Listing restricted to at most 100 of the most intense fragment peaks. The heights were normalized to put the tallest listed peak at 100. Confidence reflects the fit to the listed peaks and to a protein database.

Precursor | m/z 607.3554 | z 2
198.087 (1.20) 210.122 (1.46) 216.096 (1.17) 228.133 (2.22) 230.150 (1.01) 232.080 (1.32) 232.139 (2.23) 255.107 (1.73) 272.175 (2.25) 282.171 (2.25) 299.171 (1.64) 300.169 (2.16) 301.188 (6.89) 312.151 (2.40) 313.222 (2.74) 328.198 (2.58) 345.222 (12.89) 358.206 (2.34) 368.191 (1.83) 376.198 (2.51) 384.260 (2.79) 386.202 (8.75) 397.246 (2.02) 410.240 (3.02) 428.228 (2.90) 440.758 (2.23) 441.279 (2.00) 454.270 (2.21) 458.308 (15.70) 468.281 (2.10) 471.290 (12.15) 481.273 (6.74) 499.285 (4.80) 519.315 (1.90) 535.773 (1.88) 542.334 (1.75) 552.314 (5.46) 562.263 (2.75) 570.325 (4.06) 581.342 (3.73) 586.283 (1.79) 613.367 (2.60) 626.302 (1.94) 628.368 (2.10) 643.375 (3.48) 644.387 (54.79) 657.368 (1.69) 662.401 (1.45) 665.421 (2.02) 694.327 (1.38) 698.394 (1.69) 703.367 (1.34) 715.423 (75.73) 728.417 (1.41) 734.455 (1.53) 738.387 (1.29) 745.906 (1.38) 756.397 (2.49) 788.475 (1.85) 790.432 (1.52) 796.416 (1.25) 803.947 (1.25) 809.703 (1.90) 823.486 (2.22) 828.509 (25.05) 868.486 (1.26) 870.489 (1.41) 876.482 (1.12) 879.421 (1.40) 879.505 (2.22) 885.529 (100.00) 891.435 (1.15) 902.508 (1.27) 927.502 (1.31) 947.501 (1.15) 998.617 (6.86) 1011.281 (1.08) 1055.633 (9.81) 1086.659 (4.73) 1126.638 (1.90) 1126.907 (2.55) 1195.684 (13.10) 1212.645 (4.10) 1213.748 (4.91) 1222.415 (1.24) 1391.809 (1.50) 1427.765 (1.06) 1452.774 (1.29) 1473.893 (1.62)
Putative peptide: ASGLGLAWIIGR (firm)
Formula: C56H92N16O14
Calculated mass: 1212.6979 Da
Precursor error: -1.4 ppm
Intensity explained: 73%
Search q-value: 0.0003
From protein: Glutathione S-transferase 3, mitochondrial (Mgst3, Q9CPU4)
Location: 86-97
Observed mass: 1212.696 Da
Stretches of unproven order: A1-S2, G11-R12
Assignments: 198.09 is b3-H2O, 216.10 is b3, 228.13 is int GLG, 232.14 is y2, 272.18 is int WI-CO, 300.17 is int WI, 328.20 is y3-NH3, 345.22 is y3, 358.21 is a5, 368.19 is b5-H2O, 386.20 is b5, 428.23 is int GLAW, 441.28 is y4-NH3, 458.31 is y4, 471.29 is a6, 481.27 is b6-H2O, 499.29 is b6, 552.31 is b7-H2O, 570.33 is b7, 644.39 is y5, 698.39 is y6-NH3, 715.42 is y6, 738.39 is b8-H2O, 756.40 is b8, 828.51 is y7, 885.53 is y8, 998.62 is y9, 1055.63 is y10

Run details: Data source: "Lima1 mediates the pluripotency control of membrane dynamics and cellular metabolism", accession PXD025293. Taxonomy: Mus musculus. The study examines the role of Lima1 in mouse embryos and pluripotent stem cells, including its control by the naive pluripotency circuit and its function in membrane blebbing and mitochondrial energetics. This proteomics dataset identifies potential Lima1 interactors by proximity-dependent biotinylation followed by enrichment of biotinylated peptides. Sample conditions: treatment: proximity-dependent biotinylation of Lima1 interactors; extract: anti-biotin antibody enrichment of biotinylated peptides. Cleaved with trypsin. The instrument was timsTOF Pro. Processing: isotope clusters collapsed and converted to charge 1; other peaks left as measured.